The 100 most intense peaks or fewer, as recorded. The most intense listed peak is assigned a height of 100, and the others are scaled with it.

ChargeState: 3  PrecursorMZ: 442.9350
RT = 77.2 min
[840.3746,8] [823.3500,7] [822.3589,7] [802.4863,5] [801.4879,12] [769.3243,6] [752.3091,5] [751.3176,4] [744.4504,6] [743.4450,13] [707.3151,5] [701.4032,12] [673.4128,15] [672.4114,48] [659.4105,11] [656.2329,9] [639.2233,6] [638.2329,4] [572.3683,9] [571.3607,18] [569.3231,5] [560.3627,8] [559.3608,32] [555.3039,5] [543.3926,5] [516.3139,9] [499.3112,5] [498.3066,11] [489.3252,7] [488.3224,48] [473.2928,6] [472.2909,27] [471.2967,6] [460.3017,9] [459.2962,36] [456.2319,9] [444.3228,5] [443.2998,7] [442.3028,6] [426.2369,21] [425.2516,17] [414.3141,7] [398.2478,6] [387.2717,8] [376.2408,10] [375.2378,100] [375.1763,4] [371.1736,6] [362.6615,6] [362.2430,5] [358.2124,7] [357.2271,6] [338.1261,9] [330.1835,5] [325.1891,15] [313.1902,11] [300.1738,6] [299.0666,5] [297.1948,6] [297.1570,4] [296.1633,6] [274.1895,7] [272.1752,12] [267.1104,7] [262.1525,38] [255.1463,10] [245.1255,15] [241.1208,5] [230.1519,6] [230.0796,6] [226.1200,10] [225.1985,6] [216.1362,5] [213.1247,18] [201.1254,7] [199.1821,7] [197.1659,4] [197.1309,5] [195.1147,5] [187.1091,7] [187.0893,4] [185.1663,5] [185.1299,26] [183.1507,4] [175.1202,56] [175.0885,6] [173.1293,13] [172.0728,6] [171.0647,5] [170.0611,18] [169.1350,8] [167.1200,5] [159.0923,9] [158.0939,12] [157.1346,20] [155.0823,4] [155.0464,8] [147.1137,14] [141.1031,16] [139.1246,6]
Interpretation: VPGAVMLSLPSKK
How sure: 90%
Competing matches: none
Modifications: none | Chemical formula: C60H107N15O16S | Matched intensity: 10% | Bonds covered: 7 of 12 | Organism: Bombyx mori | Stretches of unproven order: V1-P2, G3-A4, V5-M6, S8-L9, S11-K12
Peak assignments:
- 459.2962: y4
- 325.1891: b4
- 147.1137: y1
- 659.4105: y6
- 460.3017: y4 iso1
- 169.1350: a2
- 297.1948: a4
- 230.1519: y4++
- 197.1309: b2
- 555.3039: b6
- 362.2430: y3

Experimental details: The sample was prepared from Bombyx mori. Experimental condition: material: whole animal; time: egg, freshly laid (white); stage: egg. Proteolysis was carried out with trypsin. Tandem mass spectra were obtained on Orbitrap Exploris 480 by means of HCD fragmentation.